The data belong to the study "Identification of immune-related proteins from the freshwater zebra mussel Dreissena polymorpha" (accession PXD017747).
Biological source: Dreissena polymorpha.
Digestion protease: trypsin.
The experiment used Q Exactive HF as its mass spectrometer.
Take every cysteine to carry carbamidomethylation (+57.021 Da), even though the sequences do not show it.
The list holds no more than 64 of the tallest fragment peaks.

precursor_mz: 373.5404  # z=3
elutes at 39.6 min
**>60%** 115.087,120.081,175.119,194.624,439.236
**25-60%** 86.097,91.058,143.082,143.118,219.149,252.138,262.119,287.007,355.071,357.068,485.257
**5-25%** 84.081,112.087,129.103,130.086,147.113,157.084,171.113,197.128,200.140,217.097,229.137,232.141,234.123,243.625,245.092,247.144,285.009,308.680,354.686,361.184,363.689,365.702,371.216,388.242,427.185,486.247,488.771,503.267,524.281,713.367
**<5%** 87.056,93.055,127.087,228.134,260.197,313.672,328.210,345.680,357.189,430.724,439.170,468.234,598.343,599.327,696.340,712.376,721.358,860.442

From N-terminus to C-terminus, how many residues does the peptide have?
It has 10 residues.

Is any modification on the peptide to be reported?
None.

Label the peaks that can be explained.
y1 +R: 175.119
y3 +GR: 388.242
y3^2: 194.624
y4^2 +D: 252.138
y5^2 +L: 308.680
y6^2 +N: 365.702
y7^2 +F: 439.236
y8^2 +V: 488.771
b2 +AA: 143.082
y3-NH3: 371.216
y4-H2O: 485.257
y4-NH3: 486.247
y4-NH3^2: 243.625
y6-NH3^2: 357.189
y7-NH3: 860.442
y7-NH3^2: 430.724
b7-H2O: 713.367
a2: 115.087
internal AV-CO: 143.118
internal AV: 171.113
internal NL-CO: 200.140
internal VF-CO: 219.149
internal NL: 228.134
internal FN-CO: 234.123
internal VF: 247.144
internal FN: 262.119
internal VFN: 361.184
imm L/I: 86.097
imm N: 87.056
imm R-NH3: 112.087
imm F: 120.081

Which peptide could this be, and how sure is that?
- AAVFNLDGRR: 99%

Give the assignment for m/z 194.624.
You are looking at y3^2 at m/z 194.624, which corresponds to the last 3 residues (GRR), charge 2+.

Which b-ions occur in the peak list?
b2.

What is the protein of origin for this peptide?
Reelin (DPMN_004902, A0A9D4RW06), residues 860 to 869.